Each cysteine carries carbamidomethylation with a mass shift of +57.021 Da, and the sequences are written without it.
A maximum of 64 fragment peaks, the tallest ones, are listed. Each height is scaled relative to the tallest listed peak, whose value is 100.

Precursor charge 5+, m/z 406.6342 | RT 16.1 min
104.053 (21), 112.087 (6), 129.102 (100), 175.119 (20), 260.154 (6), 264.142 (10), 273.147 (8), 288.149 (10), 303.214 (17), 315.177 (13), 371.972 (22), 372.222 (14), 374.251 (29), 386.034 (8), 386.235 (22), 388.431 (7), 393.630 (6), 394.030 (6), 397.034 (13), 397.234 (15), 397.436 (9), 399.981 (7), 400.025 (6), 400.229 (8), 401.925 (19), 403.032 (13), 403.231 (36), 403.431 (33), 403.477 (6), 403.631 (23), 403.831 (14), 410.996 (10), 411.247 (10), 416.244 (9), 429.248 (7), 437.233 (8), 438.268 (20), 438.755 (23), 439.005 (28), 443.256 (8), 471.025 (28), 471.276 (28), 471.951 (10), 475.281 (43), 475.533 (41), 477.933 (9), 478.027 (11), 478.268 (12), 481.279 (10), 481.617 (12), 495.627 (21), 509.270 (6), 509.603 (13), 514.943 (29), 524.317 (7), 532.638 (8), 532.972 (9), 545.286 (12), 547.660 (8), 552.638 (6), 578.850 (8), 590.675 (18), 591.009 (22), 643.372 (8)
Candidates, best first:
* RMKEAKEKRQEQIAKR, 0.99
Modified residues: none; Elemental formula: C84H153N31O25S; Mass error: -1.4 ppm; Observed mass: 2028.135 Da
Ion assignments: 104.05 imm M | 112.09 imm R-NH3 | 175.12 y(1) | 260.15 a(2) | 264.14 b(4)-H2O^2 | 273.15 b(4)^2 | 288.15 b(2) | 303.21 y(2) | 374.25 y(3) | 386.24 y(9)^3 | 403.03 parent-H2O^5 | 403.23 parent-NH3^5 | 403.43 parent-NH3^5 isotope | 403.63 parent-NH3^5 2nd isotope | 403.83 parent-NH3^5 3rd isotope | 416.24 b(3) | 429.25 b(10)^3 | 437.23 b(7)^2 | 471.95 y(11)^3 | 495.63 y(12)^3 | 514.94 b(12)^3 | 545.29 b(4) | 552.64 b(13)^3 | 578.85 y(9)^2

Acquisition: Species of origin: Homo sapiens. Sample conditions: strain: K562; material: cytoplasmic fraction; extract: total protein; method: nanoLC-MS/MS Q Exactive Plus, data-dependent; fraction: unfractionated. Cleaved with trypsin. Fragmented using HCD.